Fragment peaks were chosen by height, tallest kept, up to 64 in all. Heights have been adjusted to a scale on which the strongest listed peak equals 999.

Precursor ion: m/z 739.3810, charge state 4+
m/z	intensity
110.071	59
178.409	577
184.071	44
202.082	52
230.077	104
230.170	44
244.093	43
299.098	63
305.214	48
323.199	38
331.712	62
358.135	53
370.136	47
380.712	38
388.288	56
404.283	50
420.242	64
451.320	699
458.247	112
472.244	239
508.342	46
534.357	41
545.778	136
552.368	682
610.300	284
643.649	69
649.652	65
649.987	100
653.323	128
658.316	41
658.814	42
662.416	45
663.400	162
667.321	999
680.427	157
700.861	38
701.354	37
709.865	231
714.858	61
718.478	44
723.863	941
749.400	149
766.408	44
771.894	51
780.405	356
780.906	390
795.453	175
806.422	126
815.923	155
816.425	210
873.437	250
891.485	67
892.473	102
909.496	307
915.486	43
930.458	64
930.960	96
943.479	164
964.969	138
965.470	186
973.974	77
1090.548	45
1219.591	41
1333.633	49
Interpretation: [+304.2071]-DLTDGHFENILADNSVNDQTK[+304.2071], secure, 99%
PTMs: a TMTpro tag on the N-terminus and a TMTpro tag on K21
Molecular formula: C114[13C]14H202N30[15N]4O45
Theoretical neutral mass: 2953.4914 Da
Share of listed intensity explained: 82%
Bonds covered: 18 of 20
Protein: Serpin B5 (SERPINB5, P36952)
What each peak is: immonium H = 110.071; int NS-H2O = 184.071; int NS = 202.082; int DN = 230.077; int EN = 244.093; cleaved tag = 305.214; y3-H2O^2 = 331.712; int NDQ = 358.135; b1 = 420.242; y1 = 451.320; b6^2 = 472.244; y2-H2O = 534.357; b7^2 = 545.778; y2 = 552.368; b8^2 = 610.300; b9-H2O^2 = 658.316; b9-NH3^2 = 658.814; y3-H2O = 662.416; y3-NH3 = 663.400; b9^2 = 667.321; y3 = 680.427; b10-H2O^2 = 714.858; b10^2 = 723.863; b4 = 749.400; b11-NH3^2 = 771.894; b11^2 = 780.405; b11^2 13C = 780.906; y4 = 795.453; b5 = 806.422; b12^2 = 815.923; b12^2 13C = 816.425; b13^2 = 873.437; y5-H2O = 891.485; y5-NH3 = 892.473; y5 = 909.496; a6 = 915.486; b14^2 = 930.458; b14^2 13C = 930.960; b6 = 943.479; b15-H2O^2 = 964.969; b15-NH3^2 = 965.470; b15^2 = 973.974; b7 = 1090.548; b8 = 1219.591; b9 = 1333.633

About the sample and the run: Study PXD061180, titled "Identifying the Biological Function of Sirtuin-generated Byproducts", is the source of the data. Sample from Homo sapiens. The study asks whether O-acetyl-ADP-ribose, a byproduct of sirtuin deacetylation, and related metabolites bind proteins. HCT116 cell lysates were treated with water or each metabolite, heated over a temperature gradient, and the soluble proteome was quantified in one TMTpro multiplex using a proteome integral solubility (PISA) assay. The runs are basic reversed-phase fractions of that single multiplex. The sample: strain: HCT116; material: cell lysate; extract: soluble fraction after 48-58 °C heat gradient; multiplexed treatments: water control, O-acetyl-ADP-ribose, ADP-ribose, nicotinamide, NAD, AMP (1 mM each). The proteins had been digested by trypsin. The spectra come from Orbitrap Fusion Lumos, and fragmentation was by HCD.